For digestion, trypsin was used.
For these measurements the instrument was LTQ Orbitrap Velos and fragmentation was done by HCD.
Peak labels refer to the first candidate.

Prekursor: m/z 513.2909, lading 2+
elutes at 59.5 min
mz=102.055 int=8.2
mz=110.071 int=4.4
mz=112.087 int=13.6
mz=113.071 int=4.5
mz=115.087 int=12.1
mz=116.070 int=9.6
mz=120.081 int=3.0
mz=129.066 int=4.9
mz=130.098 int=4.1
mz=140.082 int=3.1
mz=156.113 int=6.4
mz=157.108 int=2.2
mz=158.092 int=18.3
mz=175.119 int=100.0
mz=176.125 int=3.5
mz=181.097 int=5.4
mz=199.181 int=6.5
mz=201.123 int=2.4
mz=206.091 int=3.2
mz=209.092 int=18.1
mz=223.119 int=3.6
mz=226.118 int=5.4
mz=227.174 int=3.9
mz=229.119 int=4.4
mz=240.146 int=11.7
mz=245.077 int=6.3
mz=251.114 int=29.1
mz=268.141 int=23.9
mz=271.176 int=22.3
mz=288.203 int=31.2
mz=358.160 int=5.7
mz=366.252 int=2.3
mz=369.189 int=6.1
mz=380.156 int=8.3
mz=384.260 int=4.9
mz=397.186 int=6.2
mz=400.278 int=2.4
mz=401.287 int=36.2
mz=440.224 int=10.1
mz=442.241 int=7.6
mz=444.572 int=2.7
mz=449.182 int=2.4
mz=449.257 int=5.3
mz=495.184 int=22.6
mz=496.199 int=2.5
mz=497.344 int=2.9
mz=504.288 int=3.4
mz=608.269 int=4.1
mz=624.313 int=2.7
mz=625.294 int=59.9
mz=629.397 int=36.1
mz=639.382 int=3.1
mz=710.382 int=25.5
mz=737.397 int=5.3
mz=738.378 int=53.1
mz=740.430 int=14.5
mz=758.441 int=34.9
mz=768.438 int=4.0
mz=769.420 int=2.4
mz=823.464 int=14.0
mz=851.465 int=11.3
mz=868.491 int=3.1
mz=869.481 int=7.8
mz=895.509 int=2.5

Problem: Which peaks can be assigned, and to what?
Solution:
y_1 +R	175.12
y_2 +L	288.20
y_3 +L	401.29
y_5 +DL	629.40
y_6 +E	758.44
b_2 +(pyro)-QR	268.14
b_3 +E	397.19
b_5 +DL	625.29
b_6 +L	738.38
b_7 +L	851.47
y_1-H2O	157.11
y_1-NH3	158.09
y_2-NH3	271.18
y_3-NH3	384.26
y_4-NH3	497.34
y_6-H2O	740.43
y_7-NH3++	449.26
b_2-NH3	251.11
b_3-NH3	380.16
b_4-NH3	495.18
b_5-NH3	608.27
a_2	240.15
a_3	369.19
a_6	710.38
a_7	823.46
prec-H2O++	504.29
internal LL-CO	199.18
internal DL-CO	201.12
internal LL	227.17
internal DL	229.12
internal ED	245.08
internal EDL	358.16
imm. E	102.06
imm. R-NH3	112.09

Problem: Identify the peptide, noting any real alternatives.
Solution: (pyro)-QREDLLLR
Confidence: high
Lower-ranked matches: none

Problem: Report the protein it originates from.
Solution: Uncharacterized protein (FQA18_07910, A0A558GBP1), residues 98 to 105.

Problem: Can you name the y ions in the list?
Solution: y1, y2, y3, y5 and y6.

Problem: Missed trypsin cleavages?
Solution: missed=1; after R2.

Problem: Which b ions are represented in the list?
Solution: b2, b3, b5, b6 and b7.